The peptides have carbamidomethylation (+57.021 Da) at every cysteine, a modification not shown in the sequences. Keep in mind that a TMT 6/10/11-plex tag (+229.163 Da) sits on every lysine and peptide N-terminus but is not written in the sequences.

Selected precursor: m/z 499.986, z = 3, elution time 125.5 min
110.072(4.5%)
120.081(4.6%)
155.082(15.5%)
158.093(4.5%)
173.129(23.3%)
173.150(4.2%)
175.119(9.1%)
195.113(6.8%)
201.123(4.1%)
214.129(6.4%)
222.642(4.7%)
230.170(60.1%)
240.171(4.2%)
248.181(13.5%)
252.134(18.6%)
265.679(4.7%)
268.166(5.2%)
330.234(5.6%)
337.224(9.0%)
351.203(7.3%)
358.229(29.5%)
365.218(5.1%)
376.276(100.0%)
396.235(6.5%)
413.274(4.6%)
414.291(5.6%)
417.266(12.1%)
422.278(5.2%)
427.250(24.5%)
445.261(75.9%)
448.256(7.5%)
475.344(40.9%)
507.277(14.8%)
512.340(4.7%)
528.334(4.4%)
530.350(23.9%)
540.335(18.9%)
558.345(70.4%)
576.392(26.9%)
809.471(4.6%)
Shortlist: {"QSLPPGLTVK": "99%"}
Modifications: only the fixed ones
Formula: C63[13C]8H122N14[15N]2O18
Monoisotopic mass: 1496.9332 Da
Share of listed intensity explained: 83%
Species: Emiliania huxleyi
Measured neutral mass: 1496.936 Da
Peak assignments: y_1 376.276; y_2 475.344; y_3 576.392; y_6++ 422.278; b_1 358.229; b_2 445.261; b_3 558.345; b_6 809.471; y_6-H2O++ 413.274; b_2-H2O 427.250; b_3-H2O 540.335; a_1 330.234; a_2 417.266; a_3 530.350; int PG 155.082; int SL-CO 173.129; int PP 195.113; int SL 201.123; int PPG 252.134; int PGL 268.166; int LPPG 365.218; cleaved tag 230.170

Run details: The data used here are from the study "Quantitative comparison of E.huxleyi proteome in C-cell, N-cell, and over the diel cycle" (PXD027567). The sample analysed here came from Emiliania huxleyi. Digestion: trypsin. Recorded with HCD fragmentation (instrument: Q Exactive HF).